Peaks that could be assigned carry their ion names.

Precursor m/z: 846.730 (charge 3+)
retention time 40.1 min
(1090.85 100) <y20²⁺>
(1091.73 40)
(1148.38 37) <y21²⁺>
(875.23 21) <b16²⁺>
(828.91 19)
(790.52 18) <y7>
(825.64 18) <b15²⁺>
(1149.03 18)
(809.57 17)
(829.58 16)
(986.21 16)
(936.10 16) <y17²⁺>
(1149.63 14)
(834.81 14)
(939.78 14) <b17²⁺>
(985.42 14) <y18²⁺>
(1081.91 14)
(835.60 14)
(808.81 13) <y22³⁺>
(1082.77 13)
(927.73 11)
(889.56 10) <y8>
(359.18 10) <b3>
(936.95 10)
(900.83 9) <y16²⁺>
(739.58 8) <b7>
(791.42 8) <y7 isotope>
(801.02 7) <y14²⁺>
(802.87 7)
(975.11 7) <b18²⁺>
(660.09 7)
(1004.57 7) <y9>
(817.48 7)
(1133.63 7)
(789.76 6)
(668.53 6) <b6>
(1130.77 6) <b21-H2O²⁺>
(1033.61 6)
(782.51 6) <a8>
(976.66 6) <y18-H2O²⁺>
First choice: DKDPIVAAQHDSEQDVEANSQNK (99%)
Modified residues: none; Formula: C103H164N32O43; Intensity explained: 57%; Backbone bonds with an ion: 12 of 22; Protein's organism: Clostridioides difficile; Neutral mass: 2537.168 Da

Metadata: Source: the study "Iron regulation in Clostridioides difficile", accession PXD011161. Taxonomy: Clostridioides difficile 050-P50-2011. The digesting enzyme was trypsin. Instrument = LTQ Orbitrap Elite; fragmentation = CID. Fragment m/z values are accurate only to about 0.5.